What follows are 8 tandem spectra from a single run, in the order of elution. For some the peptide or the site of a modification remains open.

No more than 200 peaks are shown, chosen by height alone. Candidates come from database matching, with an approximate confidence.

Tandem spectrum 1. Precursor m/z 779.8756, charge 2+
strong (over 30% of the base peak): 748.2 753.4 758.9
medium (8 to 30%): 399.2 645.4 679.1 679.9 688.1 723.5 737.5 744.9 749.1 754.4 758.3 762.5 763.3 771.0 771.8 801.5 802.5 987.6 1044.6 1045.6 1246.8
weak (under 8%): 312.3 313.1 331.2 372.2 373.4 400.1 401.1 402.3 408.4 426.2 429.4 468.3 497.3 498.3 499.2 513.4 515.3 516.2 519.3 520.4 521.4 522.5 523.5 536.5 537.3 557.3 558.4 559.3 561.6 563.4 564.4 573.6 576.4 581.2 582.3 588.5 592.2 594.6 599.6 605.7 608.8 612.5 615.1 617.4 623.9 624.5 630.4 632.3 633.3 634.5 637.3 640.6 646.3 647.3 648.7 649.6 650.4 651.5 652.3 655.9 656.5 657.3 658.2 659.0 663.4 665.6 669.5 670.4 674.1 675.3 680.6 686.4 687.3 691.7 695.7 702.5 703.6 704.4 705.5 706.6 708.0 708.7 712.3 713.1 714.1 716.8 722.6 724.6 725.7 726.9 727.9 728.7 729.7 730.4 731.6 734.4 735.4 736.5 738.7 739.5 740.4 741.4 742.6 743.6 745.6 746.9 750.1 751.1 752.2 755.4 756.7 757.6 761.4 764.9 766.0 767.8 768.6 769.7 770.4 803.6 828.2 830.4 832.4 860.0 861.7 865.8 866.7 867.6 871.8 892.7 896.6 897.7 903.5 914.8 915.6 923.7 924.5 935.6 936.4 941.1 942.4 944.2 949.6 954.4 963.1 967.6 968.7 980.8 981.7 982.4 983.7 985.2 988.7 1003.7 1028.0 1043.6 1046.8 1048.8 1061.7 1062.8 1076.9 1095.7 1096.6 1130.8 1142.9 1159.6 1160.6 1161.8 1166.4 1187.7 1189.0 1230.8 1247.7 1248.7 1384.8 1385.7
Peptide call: [Gln->pyro-Glu]-QVTGEM[Oxidation]TPPLHGHR (tentative, 55%) / anything else (tentative, 45%)
Peak assignments: 1044.6 = y9-NH3, 771.0 = precursor-H2O 2+, 1045.6 = y9-NH3 isotope, 645.4 = b6, 771.8 = precursor-NH3 2+, 498.3 = b5, 646.3 = b6 isotope, 499.2 = b5 isotope

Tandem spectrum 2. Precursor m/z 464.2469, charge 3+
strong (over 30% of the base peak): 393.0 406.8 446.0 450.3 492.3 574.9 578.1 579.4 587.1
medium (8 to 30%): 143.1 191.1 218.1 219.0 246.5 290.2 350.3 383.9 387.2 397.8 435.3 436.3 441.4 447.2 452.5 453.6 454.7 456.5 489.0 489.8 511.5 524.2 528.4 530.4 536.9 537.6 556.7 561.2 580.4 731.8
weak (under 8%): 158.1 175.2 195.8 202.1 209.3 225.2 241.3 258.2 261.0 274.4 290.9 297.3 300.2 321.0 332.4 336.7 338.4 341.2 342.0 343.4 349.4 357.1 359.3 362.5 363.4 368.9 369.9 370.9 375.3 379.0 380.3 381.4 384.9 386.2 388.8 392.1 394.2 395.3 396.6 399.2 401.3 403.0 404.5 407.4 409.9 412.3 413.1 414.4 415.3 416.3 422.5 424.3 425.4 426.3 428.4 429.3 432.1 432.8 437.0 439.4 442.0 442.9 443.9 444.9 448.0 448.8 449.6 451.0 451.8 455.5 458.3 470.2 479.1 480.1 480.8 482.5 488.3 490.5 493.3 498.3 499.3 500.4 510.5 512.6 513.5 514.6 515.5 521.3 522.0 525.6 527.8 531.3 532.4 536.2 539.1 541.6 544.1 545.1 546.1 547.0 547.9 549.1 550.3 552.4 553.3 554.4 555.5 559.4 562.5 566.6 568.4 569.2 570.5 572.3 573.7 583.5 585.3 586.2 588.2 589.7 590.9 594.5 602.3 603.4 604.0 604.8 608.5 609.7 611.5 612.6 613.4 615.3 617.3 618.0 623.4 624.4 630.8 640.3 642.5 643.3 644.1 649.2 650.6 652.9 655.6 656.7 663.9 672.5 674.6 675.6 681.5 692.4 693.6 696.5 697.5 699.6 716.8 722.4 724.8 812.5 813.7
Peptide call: SMLRGGPLSGPYR (confident, 99%)
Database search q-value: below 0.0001
Peak assignments: 587.1 = y11 2+, 579.4 = y5, 406.8 = b8 2+, 492.3 = y4, 450.3 = b9 2+, 452.5 = y9 2+, 435.3 = y3, 580.4 = y5 isotope, 397.8 = b8-H2O 2+, 441.4 = b9-H2O 2+, 218.1 = y3 2+, 290.2 = y5 2+, 530.4 = y10 2+, 191.1 = a2, 350.3 = b7 2+, 812.5 = b8, 493.3 = y4 isotope, 602.3 = b6, 488.3 = b4, 692.4 = y6, 175.2 = y1

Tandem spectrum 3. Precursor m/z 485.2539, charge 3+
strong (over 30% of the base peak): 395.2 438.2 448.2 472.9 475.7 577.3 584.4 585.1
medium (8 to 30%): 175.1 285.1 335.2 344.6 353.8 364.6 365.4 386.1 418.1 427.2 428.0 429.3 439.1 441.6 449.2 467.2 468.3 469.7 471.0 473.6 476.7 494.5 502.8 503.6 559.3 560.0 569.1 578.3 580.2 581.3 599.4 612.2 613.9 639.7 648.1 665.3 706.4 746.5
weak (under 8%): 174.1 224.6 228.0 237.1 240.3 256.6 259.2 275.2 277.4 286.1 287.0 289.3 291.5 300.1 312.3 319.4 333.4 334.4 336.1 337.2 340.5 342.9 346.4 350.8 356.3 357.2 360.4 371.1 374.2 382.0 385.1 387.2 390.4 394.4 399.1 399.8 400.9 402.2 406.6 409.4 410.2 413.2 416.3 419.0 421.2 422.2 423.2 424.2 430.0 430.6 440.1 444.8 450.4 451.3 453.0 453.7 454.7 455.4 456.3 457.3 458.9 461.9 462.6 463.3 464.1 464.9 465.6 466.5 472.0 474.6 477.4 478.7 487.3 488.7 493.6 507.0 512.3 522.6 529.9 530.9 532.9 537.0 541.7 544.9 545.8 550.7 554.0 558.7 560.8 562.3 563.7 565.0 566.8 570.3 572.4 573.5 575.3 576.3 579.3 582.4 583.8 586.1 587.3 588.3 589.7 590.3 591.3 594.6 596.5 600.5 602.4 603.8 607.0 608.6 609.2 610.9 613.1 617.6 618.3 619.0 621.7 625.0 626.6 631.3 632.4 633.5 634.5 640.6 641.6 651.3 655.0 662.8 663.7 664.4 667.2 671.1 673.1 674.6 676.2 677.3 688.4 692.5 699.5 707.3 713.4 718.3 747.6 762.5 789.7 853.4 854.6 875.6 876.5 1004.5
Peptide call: YYSYGLEKKFR (tentative, 55%) / anything else (tentative, 45%)
Peak assignments: 577.3 = b4, 502.8 = b8 2+, 386.1 = a3, 175.1 = y1

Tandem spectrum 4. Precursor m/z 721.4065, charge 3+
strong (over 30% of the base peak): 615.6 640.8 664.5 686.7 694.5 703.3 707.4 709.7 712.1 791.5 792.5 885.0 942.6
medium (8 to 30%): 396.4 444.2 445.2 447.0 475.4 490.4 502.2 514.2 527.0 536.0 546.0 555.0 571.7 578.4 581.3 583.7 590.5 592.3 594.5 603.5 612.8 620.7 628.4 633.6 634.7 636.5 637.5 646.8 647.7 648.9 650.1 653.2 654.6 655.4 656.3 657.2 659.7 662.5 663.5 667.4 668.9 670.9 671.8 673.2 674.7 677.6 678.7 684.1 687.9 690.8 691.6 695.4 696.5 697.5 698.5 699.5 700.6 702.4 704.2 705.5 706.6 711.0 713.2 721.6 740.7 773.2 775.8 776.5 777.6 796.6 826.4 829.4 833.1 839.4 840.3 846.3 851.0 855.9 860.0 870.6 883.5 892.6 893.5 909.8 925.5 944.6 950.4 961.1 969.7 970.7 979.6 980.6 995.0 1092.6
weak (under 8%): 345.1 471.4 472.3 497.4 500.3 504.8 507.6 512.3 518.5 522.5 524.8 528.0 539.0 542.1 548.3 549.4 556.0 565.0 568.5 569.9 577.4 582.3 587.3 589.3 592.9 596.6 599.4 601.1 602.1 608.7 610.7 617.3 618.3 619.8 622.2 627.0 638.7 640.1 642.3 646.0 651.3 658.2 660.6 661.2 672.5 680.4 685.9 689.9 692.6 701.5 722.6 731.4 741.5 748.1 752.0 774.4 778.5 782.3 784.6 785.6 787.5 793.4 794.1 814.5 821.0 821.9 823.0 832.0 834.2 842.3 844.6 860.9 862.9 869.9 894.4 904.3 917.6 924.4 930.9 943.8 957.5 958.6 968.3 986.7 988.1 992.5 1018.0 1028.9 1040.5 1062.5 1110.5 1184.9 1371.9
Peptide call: GADTNVRDKLLSTPLHVAVR (confident, 99%)
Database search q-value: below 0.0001
Peak assignments: 791.5 = y7, 640.8 = y17 3+, 792.5 = y7 isotope, 686.7 = b13 2+, 694.5 = y6, 979.6 = y9, 592.3 = b11 2+, 536.0 = b10 2+ or y14 3+, 581.3 = y5, 695.4 = y6 isotope, 892.6 = y8, 980.6 = y9 isotope, 909.8 = y16 2+ or b17 2+, 1092.6 = y10, 829.4 = b8, 444.2 = y4, 667.4 = y12 2+, 603.5 = y11 2+, 860.0 = b16 2+, 957.5 = b9, 582.3 = y5 isotope, 958.6 = b9 isotope

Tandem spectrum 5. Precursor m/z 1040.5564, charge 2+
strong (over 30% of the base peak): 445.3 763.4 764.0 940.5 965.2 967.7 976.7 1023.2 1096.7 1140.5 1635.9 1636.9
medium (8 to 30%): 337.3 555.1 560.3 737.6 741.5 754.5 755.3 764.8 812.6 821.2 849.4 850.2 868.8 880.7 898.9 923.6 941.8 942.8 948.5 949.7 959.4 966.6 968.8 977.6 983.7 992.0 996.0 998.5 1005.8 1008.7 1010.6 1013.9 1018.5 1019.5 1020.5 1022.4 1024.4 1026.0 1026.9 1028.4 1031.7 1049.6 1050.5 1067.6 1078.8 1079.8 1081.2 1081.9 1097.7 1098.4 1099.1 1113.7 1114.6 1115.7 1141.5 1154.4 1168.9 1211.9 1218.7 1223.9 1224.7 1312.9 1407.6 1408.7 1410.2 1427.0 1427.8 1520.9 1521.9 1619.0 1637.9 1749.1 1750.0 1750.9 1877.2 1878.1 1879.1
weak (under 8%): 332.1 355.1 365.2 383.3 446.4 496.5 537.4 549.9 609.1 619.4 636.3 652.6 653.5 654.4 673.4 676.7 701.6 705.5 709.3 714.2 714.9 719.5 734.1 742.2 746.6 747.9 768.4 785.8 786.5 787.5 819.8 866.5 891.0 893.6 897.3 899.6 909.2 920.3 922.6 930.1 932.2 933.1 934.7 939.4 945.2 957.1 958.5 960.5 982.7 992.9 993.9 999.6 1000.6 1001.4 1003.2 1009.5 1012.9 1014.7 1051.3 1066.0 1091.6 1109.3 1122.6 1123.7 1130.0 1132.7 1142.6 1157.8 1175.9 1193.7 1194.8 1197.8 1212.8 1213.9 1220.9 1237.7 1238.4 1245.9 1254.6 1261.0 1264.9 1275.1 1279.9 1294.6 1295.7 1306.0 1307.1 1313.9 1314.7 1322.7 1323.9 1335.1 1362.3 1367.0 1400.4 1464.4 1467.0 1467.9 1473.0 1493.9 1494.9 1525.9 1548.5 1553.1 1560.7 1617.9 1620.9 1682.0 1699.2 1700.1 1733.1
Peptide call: [Gln->pyro-Glu]-QATVGDVNTDRPGLLDLKGK (confident, 99%)
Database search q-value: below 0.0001
Peak assignments: 1635.9 = b16, 763.4 = y14 2+, 1636.9 = b16 isotope, 940.5 = y9, 1096.7 = y10, 1140.5 = b11, 967.7 = b19 2+, 445.3 = y4, 1097.7 = y10 isotope, 1749.1 = b17, 555.1 = b6, 1141.5 = b11 isotope, 1520.9 = b15, 1750.0 = b17 isotope, 1031.7 = precursor-H2O 2+, 1427.0 = y13, 1407.6 = b14, 821.2 = y15 2+, 1521.9 = b15 isotope, 1877.2 = b18, 1312.9 = y12, 1211.9 = y11, 923.6 = y9-NH3, 1408.7 = b14 isotope, 560.3 = y5, 786.5 = y7, 1294.6 = b13, 673.4 = y6, 1525.9 = y14, 1212.8 = y11 isotope, 922.6 = y9-H2O, 636.3 = b7-H2O, 446.4 = y4 isotope, 654.4 = b7, 1193.7 = y11-H2O, 365.2 = b4-H2O, 1237.7 = b12, 1313.9 = y12 isotope, 383.3 = b4, 1122.6 = b11-H2O

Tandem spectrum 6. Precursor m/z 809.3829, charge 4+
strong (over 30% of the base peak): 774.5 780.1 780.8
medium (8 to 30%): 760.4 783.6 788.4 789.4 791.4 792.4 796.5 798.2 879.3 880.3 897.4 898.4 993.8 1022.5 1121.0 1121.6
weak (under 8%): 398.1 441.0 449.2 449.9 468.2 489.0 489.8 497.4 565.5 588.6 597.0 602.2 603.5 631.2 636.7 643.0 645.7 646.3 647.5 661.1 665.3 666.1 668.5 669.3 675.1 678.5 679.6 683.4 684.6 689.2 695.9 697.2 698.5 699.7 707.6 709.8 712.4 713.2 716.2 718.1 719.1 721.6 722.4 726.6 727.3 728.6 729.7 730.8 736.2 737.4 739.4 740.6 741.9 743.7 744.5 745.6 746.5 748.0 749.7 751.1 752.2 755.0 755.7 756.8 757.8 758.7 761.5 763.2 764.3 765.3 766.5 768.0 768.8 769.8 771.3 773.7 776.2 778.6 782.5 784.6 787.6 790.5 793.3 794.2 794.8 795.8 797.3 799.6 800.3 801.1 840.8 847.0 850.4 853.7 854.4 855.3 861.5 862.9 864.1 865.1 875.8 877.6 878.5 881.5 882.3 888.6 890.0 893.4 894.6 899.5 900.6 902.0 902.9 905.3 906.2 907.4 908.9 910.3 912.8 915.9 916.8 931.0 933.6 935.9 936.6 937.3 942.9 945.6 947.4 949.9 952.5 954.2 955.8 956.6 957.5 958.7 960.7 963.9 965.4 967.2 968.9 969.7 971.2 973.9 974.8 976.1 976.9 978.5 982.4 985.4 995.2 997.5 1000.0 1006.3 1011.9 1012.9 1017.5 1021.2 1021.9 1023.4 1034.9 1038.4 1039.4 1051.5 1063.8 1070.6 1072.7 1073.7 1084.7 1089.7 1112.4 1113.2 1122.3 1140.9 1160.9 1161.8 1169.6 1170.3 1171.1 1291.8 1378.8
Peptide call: EAPHGQYNPPTGDGSLSIEGFSKENQGVYR (fairly confident, 90%)
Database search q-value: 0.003
Peak assignments: 780.1 = y22 3+, 774.5 = y22-H2O 3+, 897.4 = b8, 879.3 = b8-H2O, 898.4 = b8 isotope, 993.8 = y8 or y18 2+, 783.6 = b7, 784.6 = b7 isotope

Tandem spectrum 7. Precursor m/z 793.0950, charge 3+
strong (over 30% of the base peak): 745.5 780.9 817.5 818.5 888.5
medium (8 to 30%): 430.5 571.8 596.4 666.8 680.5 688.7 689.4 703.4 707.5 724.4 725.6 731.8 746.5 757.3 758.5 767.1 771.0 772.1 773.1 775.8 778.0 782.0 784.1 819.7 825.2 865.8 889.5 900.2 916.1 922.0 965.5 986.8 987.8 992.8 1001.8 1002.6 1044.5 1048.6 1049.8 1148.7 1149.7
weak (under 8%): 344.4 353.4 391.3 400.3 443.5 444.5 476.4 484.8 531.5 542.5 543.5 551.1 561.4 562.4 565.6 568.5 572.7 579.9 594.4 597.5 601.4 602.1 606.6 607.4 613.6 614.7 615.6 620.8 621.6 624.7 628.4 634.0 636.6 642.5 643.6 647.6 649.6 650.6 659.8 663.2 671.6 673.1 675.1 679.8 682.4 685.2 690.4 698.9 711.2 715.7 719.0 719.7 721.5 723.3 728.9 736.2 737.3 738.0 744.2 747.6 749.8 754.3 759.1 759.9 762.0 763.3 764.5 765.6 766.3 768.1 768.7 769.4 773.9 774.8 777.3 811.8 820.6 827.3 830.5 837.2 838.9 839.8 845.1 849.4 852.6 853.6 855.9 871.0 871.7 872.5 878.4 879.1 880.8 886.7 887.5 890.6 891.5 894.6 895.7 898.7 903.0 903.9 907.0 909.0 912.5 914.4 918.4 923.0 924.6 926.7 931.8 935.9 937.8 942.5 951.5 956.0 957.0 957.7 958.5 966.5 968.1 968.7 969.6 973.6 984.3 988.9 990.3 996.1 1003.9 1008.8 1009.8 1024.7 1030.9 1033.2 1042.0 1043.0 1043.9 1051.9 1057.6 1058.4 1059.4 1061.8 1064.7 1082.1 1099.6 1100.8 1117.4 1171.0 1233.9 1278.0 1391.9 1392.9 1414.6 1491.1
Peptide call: GVSRPVKYVNEFLAPALC[Carbamidomethyl]TQK (confident, 99%)
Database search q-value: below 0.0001
Peak assignments: 817.5 = y7, 888.5 = y8, 780.9 = b14 2+, 818.5 = y7 isotope, 745.5 = b13 2+, 1001.8 = b18 2+, 889.5 = y8 isotope, 724.4 = b7, 596.4 = b6, 703.4 = y6-NH3, 992.8 = b18-H2O 2+, 1148.7 = y10, 725.6 = b7 isotope, 707.5 = b7-NH3, 1149.7 = y10 isotope, 597.5 = b6 isotope, 400.3 = b4, 887.5 = b8

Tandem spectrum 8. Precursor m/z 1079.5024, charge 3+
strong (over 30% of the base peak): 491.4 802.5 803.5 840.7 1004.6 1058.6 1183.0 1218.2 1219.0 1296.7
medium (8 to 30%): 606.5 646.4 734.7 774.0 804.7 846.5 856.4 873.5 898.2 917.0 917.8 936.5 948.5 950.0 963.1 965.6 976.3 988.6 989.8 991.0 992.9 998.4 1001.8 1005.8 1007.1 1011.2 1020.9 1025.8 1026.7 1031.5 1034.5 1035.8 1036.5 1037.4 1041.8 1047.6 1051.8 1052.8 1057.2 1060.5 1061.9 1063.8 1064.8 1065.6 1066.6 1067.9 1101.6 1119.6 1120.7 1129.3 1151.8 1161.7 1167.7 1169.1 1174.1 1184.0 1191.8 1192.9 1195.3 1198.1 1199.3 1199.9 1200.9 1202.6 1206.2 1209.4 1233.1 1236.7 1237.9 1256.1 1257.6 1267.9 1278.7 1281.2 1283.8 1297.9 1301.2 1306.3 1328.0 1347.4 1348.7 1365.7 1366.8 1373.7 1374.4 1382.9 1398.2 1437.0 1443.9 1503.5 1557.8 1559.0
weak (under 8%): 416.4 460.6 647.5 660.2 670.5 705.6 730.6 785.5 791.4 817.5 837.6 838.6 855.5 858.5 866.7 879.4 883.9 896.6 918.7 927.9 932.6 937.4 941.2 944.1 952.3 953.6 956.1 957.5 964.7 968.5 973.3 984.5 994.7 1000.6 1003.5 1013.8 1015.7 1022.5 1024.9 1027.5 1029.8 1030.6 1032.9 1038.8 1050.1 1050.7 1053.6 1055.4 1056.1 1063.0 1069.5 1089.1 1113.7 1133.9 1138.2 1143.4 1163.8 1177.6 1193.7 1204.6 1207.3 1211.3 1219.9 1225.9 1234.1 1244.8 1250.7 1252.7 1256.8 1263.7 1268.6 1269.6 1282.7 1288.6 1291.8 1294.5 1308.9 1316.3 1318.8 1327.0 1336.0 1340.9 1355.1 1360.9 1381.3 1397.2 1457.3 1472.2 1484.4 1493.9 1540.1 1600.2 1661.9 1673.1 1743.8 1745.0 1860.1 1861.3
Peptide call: [Gln->pyro-Glu]-QFSANDKVYTVEKADNFEYSDPVDGSISK (confident, 99%)
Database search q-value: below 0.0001
Peak assignments: 802.5 = y8, 1218.2 = b21 2+, 1004.6 = y10, 1296.7 = y12, 1183.0 = y21 2+, 803.5 = y8 isotope, 491.4 = y5, 840.7 = b15 2+, 1167.7 = y11, 1373.7 = b24 2+, 1365.7 = b12, 873.5 = b8, 1557.8 = y14, 1005.8 = y10 isotope, 1443.9 = y13, 1036.5 = b9, 646.4 = b6, 1559.0 = y14 isotope, 1348.7 = b12-NH3, 936.5 = y17 2+, 606.5 = y6, 1151.8 = b20-H2O 2+, 1236.7 = b11, 1119.6 = b10-H2O, 1366.8 = b12 isotope, 855.5 = b8-H2O, 1743.8 = y16, 416.4 = y4-H2O, 647.5 = b6 isotope, 1050.7 = y19 2+, 785.5 = y8-NH3, 1661.9 = b15-H2O, 1745.0 = y16 isotope

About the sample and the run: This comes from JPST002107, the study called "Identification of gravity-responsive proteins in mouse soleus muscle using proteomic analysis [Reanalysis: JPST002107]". Species of origin: Mus musculus. The sample: strain: C57BL/6J; material: soleus muscle; treatment: hypergravity. Peptides were generated by digestion with trypsin. MS/MS acquired on LTQ Orbitrap Elite. Fragment masses are of low resolution, good to about 0.5 m/z.